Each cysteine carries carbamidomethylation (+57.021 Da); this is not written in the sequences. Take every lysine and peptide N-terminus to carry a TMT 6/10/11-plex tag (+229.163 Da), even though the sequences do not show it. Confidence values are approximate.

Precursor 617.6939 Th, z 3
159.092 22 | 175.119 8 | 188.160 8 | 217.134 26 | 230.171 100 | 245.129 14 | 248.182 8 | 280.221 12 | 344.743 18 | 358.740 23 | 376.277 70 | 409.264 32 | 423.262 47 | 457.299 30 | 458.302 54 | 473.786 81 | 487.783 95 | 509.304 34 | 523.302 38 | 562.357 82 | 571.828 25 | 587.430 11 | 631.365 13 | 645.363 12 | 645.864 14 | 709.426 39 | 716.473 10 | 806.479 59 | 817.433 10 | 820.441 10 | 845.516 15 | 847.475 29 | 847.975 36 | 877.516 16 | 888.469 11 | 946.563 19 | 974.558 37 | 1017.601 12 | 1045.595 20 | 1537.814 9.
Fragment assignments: 376.28 y1+, 562.36 y2+, 709.43 y3+, 806.48 y4+, 877.52 y5+, 587.43 b1+, 716.47 b2+, 358.74 b2++, 845.52 b3+, 423.26 b3++, 974.56 b4+, 487.78 b4++, 1045.60 b5+, 523.30 b5++, 571.83 b6++, 645.36 b7++, 946.56 a4+, 1017.60 a5+, 217.13 int(PF-CO), 245.13 int(PF), 159.09 imm(W), 230.17 whole tag, 645.86 b7++ isotope
Likeliest peptide: KEEEAPFWK (prob. 0.99)
Modified residues: only the fixed ones
Calculated mass: 1850.0547 Da
Precursor error: +2.8 ppm
Intensity explained: 67%
Bond coverage: 8 of 8
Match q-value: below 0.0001
Source protein: Uncharacterized protein C1orf198 homolog (Q8C3W1)
Order taken from the database: none

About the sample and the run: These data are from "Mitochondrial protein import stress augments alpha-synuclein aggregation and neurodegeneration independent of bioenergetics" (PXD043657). Species sampled: Mus musculus. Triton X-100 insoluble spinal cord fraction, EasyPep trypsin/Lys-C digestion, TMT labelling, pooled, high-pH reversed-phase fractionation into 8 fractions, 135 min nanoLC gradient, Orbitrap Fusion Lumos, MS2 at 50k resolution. Sample details: material: spinal cord, Triton X-100 insoluble fraction; extract: 0.5% Triton X-100 insoluble fraction. Proteolytic enzyme: trypsin. The spectra were recorded on Orbitrap Fusion Lumos.